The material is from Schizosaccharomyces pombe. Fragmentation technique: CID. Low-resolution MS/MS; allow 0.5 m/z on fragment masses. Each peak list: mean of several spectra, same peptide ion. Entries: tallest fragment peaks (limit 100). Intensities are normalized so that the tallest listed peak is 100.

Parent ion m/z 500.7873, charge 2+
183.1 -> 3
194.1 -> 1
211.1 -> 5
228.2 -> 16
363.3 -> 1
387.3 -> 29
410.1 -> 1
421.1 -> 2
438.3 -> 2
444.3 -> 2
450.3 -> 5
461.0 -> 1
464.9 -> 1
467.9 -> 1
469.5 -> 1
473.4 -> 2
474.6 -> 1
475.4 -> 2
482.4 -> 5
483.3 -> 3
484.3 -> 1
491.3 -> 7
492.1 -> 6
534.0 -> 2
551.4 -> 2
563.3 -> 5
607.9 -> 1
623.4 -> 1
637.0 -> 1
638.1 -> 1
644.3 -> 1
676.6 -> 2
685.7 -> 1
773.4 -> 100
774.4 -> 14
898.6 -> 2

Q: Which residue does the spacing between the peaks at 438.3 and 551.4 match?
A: Difference 113.1, in line with leucine or isoleucine (L/I) (residue mass 113.1).

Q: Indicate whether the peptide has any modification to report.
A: Nope.

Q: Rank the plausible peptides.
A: LNPILSTDK, probability 99%

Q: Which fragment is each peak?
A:
m/z 773.4: y_7
m/z 387.3: y_7++
m/z 228.2: b_2
m/z 774.4: y_7 isotope
m/z 563.3: y_5
m/z 211.1: b_2-NH3
m/z 450.3: y_4
m/z 676.6: y_6
m/z 438.3: b_4
m/z 551.4: b_5